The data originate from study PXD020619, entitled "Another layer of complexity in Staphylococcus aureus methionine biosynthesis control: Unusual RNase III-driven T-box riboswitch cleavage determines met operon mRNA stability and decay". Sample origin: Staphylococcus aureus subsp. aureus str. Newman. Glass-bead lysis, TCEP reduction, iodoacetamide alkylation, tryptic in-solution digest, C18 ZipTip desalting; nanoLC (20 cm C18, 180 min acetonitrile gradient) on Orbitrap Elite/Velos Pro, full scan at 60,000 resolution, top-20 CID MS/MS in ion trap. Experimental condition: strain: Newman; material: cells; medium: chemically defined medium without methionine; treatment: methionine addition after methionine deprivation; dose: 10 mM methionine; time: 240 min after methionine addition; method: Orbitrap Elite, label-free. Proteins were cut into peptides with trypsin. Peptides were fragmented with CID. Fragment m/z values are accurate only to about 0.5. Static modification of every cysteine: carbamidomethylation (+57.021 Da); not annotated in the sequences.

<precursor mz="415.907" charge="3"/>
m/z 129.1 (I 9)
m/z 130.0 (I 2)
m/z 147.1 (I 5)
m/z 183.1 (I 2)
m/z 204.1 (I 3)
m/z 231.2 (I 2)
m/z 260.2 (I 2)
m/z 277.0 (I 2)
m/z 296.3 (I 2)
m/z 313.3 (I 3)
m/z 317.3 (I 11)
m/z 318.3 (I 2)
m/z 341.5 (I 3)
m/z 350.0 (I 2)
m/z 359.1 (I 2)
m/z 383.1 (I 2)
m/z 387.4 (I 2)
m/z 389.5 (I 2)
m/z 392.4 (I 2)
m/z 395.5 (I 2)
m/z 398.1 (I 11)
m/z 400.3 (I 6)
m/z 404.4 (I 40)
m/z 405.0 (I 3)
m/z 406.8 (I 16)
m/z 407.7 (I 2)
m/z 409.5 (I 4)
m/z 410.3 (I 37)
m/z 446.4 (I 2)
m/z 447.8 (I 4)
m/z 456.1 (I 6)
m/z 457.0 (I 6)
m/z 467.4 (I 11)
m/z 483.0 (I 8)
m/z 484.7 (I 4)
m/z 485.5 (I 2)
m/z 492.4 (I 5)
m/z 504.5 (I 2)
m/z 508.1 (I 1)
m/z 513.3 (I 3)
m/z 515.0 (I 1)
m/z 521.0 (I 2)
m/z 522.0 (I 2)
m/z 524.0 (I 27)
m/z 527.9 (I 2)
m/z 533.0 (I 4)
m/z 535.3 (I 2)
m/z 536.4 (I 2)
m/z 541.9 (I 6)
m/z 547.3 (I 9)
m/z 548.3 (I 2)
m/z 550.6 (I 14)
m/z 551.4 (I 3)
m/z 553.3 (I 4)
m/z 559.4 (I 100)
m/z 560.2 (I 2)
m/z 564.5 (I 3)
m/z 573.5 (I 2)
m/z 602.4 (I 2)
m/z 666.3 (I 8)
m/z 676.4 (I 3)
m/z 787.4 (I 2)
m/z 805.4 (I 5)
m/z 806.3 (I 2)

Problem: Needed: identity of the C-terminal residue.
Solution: Lysine, written K.

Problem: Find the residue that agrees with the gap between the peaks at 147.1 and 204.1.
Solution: Measured gap 57.0 versus residue mass 57.0: a match to glycine (G).

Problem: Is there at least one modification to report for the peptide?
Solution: No.

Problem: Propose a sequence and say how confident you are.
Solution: KAIKEETELGK
ID confidence: 99%
Could also be: none found

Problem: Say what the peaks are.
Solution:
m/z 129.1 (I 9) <y1-18>
m/z 130.0 (I 2) <unknown>
m/z 147.1 (I 5) <y1>
m/z 183.1 (I 2) <b2-17>
m/z 204.1 (I 3) <y2>
m/z 231.2 (I 2) <unknown>
m/z 260.2 (I 2) <unknown>
m/z 277.0 (I 2) <unknown>
m/z 296.3 (I 2) <b3-17>
m/z 313.3 (I 3) <b3>
m/z 317.3 (I 11) <y3>
m/z 318.3 (I 2) <unknown>
m/z 341.5 (I 3) <unknown>
m/z 350.0 (I 2) <unknown>
m/z 359.1 (I 2) <unknown>
m/z 383.1 (I 2) <unknown>
m/z 387.4 (I 2) <unknown>
m/z 389.5 (I 2) <unknown>
m/z 392.4 (I 2) <unknown>
m/z 395.5 (I 2) <unknown>
m/z 398.1 (I 11) <unknown>
m/z 400.3 (I 6) <unknown>
m/z 404.4 (I 40) <unknown>
m/z 405.0 (I 3) <unknown>
m/z 406.8 (I 16) <unknown>
m/z 407.7 (I 2) <unknown>
m/z 409.5 (I 4) <unknown>
m/z 410.3 (I 37) <precursor-18(3+)>
m/z 446.4 (I 2) <y4>
m/z 447.8 (I 4) <unknown>
m/z 456.1 (I 6) <unknown>
m/z 457.0 (I 6) <unknown>
m/z 467.4 (I 11) <y8(2+)>
m/z 483.0 (I 8) <unknown>
m/z 484.7 (I 4) <unknown>
m/z 485.5 (I 2) <unknown>
m/z 492.4 (I 5) <unknown>
m/z 504.5 (I 2) <unknown>
m/z 508.1 (I 1) <unknown>
m/z 513.3 (I 3) <unknown>
m/z 515.0 (I 1) <unknown>
m/z 521.0 (I 2) <unknown>
m/z 522.0 (I 2) <unknown>
m/z 524.0 (I 27) <y9(2+)>
m/z 527.9 (I 2) <unknown>
m/z 533.0 (I 4) <unknown>
m/z 535.3 (I 2) <unknown>
m/z 536.4 (I 2) <unknown>
m/z 541.9 (I 6) <unknown>
m/z 547.3 (I 9) <y5>
m/z 548.3 (I 2) <y5 M+1>
m/z 550.6 (I 14) <b10(2+) or y10-18(2+)>
m/z 551.4 (I 3) <unknown>
m/z 553.3 (I 4) <unknown>
m/z 559.4 (I 100) <y10(2+)>
m/z 560.2 (I 2) <unknown>
m/z 564.5 (I 3) <unknown>
m/z 573.5 (I 2) <unknown>
m/z 602.4 (I 2) <unknown>
m/z 666.3 (I 8) <unknown>
m/z 676.4 (I 3) <y6>
m/z 787.4 (I 2) <unknown>
m/z 805.4 (I 5) <y7>
m/z 806.3 (I 2) <y7 M+1>

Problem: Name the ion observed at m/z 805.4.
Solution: The peak at m/z 805.4 is the ion y7, which here means the last 7 residues (EETELGK), charge 1+.

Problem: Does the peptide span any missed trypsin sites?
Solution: Yes: after K1 and K4 (2 in all).

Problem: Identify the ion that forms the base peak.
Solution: Ion y10(2+) is the peak at m/z 559.4: the last 10 residues (AIKEETELGK), charge 2+.